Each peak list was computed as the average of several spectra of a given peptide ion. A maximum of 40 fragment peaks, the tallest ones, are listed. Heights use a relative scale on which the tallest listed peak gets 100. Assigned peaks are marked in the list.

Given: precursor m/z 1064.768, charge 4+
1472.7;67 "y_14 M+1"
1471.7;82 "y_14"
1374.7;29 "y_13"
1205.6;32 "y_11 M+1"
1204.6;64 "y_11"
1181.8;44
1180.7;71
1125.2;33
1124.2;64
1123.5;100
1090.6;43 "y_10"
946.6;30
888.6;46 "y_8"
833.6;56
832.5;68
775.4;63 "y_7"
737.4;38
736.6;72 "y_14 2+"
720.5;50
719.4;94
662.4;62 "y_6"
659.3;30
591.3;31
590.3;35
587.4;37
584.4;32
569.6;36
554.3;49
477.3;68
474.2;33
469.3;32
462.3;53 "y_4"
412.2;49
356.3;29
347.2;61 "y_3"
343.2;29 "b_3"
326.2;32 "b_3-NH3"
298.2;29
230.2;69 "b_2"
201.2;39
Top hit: DNLPEELN(+0.98)FKPVADAIFN(+0.98)GGLVGEN(+0.98)GAPGINSDIITVDGDR
ID confidence: 80%
Alternatives: DNLPEELNFKPVADAIFN(+0.98)GGLVGEN(+0.98)GAPGIN(+0.98)SDIITVDGDR, probability 5%
The peaks do not settle the modification site.
Protein: Periplasmic chaperone PpiD (ppiD, P0ADY1)

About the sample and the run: Taxon: Escherichia coli. The experiment used HCD for fragmentation. Expect fragment mass errors of up to 0.5 m/z.